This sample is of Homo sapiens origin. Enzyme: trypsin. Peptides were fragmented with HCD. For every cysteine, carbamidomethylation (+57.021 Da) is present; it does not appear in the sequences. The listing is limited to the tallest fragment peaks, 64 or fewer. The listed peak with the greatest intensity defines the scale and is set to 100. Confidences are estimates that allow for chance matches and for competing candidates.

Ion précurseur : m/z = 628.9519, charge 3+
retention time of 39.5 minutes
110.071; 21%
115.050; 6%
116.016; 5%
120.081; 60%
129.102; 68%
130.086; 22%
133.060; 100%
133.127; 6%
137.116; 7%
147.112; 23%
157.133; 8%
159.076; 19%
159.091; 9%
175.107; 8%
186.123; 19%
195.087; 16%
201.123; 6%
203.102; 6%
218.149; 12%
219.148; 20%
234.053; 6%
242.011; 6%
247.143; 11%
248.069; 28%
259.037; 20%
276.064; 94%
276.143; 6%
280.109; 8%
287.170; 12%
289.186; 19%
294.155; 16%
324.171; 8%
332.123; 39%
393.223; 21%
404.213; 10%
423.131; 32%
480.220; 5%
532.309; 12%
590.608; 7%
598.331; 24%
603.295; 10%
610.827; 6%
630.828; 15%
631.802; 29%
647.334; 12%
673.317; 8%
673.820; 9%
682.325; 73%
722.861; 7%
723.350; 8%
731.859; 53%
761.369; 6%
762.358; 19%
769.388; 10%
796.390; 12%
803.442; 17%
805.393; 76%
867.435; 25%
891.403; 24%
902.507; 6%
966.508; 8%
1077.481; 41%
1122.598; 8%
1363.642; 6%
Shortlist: {"DCFVTGKWEDDKDAAK": "99%"}
Elemental formula: C81H121N21O29S | Matched intensity: 67% | Backbone bonds with an ion: 15 of 15 | Source protein: Ribosome biogenesis protein BMS1 homolog (BMS1, Q14692) | Protein positions: 756-771
Interpreted peaks:
120.081 → F immonium
129.102 → y1-H2O
130.086 → y1-NH3
147.112 → y1
159.076 → internal TG
159.091 → W immonium
186.123 → internal GK
201.123 → y2-NH3
218.149 → y2
219.148 → internal FV-CO
247.143 → internal FV
248.069 → a2
276.064 → b2
287.170 → internal TGK
289.186 → y3
324.171 → y6²⁺
404.213 → y4
423.131 → b3
532.309 → y5
590.608 → y15³⁺
603.295 → y10²⁺
631.802 → y11²⁺
647.334 → y6
673.317 → y12-H2O²⁺
673.820 → y12-H2O²⁺ M+1
682.325 → y12²⁺
722.861 → y13-H2O²⁺
723.350 → y13-NH3²⁺
731.859 → y13²⁺
762.358 → y7
796.390 → y14-H2O²⁺
805.393 → y14²⁺
891.403 → y8
1077.481 → y9
1363.642 → y12